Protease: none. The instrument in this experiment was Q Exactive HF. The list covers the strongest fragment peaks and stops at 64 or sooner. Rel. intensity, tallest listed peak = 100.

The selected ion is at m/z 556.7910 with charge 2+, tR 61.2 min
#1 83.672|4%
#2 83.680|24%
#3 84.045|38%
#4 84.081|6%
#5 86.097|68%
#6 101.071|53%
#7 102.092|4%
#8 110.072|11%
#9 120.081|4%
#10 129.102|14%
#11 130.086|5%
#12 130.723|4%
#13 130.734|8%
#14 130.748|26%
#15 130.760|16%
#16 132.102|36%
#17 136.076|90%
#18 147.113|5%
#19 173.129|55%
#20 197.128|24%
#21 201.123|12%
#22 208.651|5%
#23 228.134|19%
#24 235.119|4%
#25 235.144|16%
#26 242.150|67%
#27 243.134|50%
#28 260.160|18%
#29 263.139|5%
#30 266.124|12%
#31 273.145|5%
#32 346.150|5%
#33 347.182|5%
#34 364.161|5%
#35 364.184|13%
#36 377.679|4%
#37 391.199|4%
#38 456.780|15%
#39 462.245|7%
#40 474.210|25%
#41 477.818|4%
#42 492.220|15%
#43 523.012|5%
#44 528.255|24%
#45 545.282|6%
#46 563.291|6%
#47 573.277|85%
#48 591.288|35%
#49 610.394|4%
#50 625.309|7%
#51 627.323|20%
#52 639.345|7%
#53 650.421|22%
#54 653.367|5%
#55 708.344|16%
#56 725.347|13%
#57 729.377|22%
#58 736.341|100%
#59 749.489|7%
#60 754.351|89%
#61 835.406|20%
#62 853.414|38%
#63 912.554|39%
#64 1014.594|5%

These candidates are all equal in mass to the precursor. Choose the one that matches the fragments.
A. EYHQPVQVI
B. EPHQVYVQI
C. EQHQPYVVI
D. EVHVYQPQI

Best fit: B
b and y ion matches: 3 for A, 8 for B, 1 for C and 3 for D.

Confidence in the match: high, 99%
Fragment ions: 736.341 b6-H2O, 136.076 Y immonium, 754.351 b6, 573.277 b5-H2O, 86.097 L/I immonium, 242.150 y2-H2O, 101.071 Q immonium, 243.134 y2-NH3, 853.414 b7, 84.045 E-H2O immonium, 132.102 y1, 591.288 b5, 474.210 b4-H2O, 528.255 internal HQVY, 835.406 b7-H2O, 228.134 internal QV, 260.160 y2, 235.144 internal VY-CO, 492.220 b4, 266.124 internal HQ, 110.072 H immonium, 462.245 internal PHQV, 625.309 internal PHQVY, 563.291 a5, 346.150 b3-H2O, 364.161 b3, 263.139 internal VY, 377.679 b6²⁺, 391.199 internal QVY, 235.119 internal PH